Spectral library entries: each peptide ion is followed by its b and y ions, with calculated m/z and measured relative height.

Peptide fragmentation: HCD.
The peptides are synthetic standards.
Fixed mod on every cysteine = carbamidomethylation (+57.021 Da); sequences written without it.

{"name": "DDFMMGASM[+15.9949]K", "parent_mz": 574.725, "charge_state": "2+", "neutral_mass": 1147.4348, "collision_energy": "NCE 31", "peakList": {"147.1128": [47, "y1"],"231.0612": [77, "b2"],"294.1482": [16, "y2"],"320.6433": [2, "y6 2+"],"378.1296": [99, "b3"],"381.1802": [46, "y3"],"459.6977": [1, "y8 2+"],"509.1701": [12, "b4"],"509.2388": [99, "y5"],"517.2112": [1, "y9 2+"],"640.2106": [1, "b5"],"640.2793": [100, "y6"],"771.3198": [48, "y7"],"918.3882": [15, "y8"]}}

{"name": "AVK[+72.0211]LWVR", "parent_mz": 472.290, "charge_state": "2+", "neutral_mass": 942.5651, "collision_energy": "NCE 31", "peakList": {"171.1128": [33, "b2"],"175.1190": [30, "y1"],"242.6601": [1, "b4 2+"],"274.1874": [10, "y2"],"287.1790": [1, "y4 2+"],"371.2289": [32, "b3"],"387.2371": [26, "y5 2+"],"436.7713": [8, "y6 2+"],"460.2667": [52, "y3"],"484.3130": [6, "b4"],"573.3508": [77, "y4"],"670.3923": [1, "b5"],"769.4607": [1, "b6"],"773.4669": [100, "y5"],"872.5353": [2, "y6"]}}

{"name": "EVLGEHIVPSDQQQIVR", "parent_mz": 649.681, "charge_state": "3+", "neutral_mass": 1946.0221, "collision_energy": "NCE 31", "peakList": {"175.1190": [61, "y1"],"229.1183": [42, "b2"],"258.1686": [9, "y4 2+"],"274.1874": [54, "y2"],"342.2024": [76, "b3"],"387.2714": [43, "y3"],"389.7083": [8, "b7 2+"],"515.3300": [59, "y4"],"535.7831": [80, "y9 2+"],"643.3886": [84, "y5"],"665.3253": [12, "b6"],"710.3888": [7, "y12 2+"],"716.8570": [4, "b13 2+"],"771.4471": [42, "y6"],"774.9101": [5, "y13 2+"],"778.4094": [56, "b7"],"859.9628": [37, "y15 2+"],"877.4778": [53, "b8"],"886.4741": [37, "y7"],"973.5061": [32, "y8"],"1070.5588": [100, "y9"],"1169.6273": [17, "y10"],"1176.5895": [3, "b11"],"1304.6481": [3, "b12"],"1432.7067": [2, "b13"]}}

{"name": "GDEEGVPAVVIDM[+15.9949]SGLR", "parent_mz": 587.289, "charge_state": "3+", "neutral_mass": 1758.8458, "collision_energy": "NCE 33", "peakList": {"173.0557": [37, "b2"],"175.1190": [20, "y1"],"288.2030": [6, "y2"],"290.1496": [3, "y5 2+"],"302.0983": [27, "b3"],"345.2245": [11, "y3"],"347.6631": [2, "y6 2+"],"404.2051": [6, "y7 2+"],"431.1409": [16, "b4"],"432.2565": [22, "y4"],"453.7393": [2, "y8 2+"],"488.1623": [13, "b5"],"579.2919": [35, "y5"],"587.2308": [29, "b6"],"587.3184": [21, "y11 2+"],"684.2835": [2, "b7"],"694.3188": [88, "y6"],"755.3206": [16, "b8"],"807.4029": [100, "y7"],"854.3890": [16, "b9"],"906.4713": [72, "y8"],"953.4575": [3, "b10"],"1005.5397": [35, "y9"],"1076.5769": [21, "y10"],"1173.6296": [10, "y11"]}}

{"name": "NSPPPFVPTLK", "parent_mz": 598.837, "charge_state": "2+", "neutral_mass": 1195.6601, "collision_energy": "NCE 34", "peakList": {"147.1128": [15, "y1"],"202.0822": [10, "b2"],"260.1969": [4, "y2"],"299.1350": [10, "b3"],"401.2471": [27, "y7 2+"],"449.7735": [100, "y8 2+"],"458.2973": [35, "y4"],"498.2999": [47, "y9 2+"],"557.3657": [8, "y5"],"704.4341": [6, "y6"],"801.4869": [57, "y7"],"898.5397": [61, "y8"],"995.5924": [25, "y9"],"1050.5619": [13, "b10"]}}

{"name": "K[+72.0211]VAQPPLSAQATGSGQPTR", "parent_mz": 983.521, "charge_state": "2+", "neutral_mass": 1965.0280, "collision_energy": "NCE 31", "peakList": {"175.1190": [10, "y1"],"300.1918": [49, "b2"],"371.2289": [51, "b3"],"373.2194": [14, "y3"],"499.2875": [23, "b4"],"501.2780": [3, "y4"],"558.2994": [7, "y5"],"596.3402": [2, "b5"],"645.3315": [2, "y6"],"685.8548": [4, "y14 2+"],"702.3529": [6, "y7"],"734.3812": [100, "y15 2+"],"803.4006": [9, "y8"],"833.9290": [1, "y17 2+"],"874.4377": [12, "y9"],"893.5091": [1, "b8"],"1002.4963": [4, "y10"],"1073.5334": [4, "y11"],"1160.5654": [12, "y12"],"1163.6418": [1, "b11"],"1273.6495": [3, "y13"],"1370.7023": [18, "y14"],"1467.7550": [84, "y15"],"1595.8136": [7, "y16"],"1666.8507": [9, "y17"],"1765.9192": [4, "y18"]}}

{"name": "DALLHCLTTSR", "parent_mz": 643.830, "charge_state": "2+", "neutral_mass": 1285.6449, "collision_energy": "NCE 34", "peakList": {"175.1190": [56, "y1"],"187.0713": [25, "b2"],"262.1510": [2, "y2"],"300.1554": [40, "b3"],"363.1987": [4, "y3"],"413.2395": [5, "b4"],"437.7136": [55, "y7 2+"],"464.2463": [12, "y4"],"494.2556": [15, "y8 2+"],"550.2984": [8, "b5"],"550.7977": [7, "y9 2+"],"577.3304": [25, "y5"],"586.3162": [7, "y10 2+"],"710.3290": [5, "b6"],"737.3610": [87, "y6"],"874.4200": [100, "y7"],"987.5040": [44, "y8"],"1100.5881": [5, "y9"]}}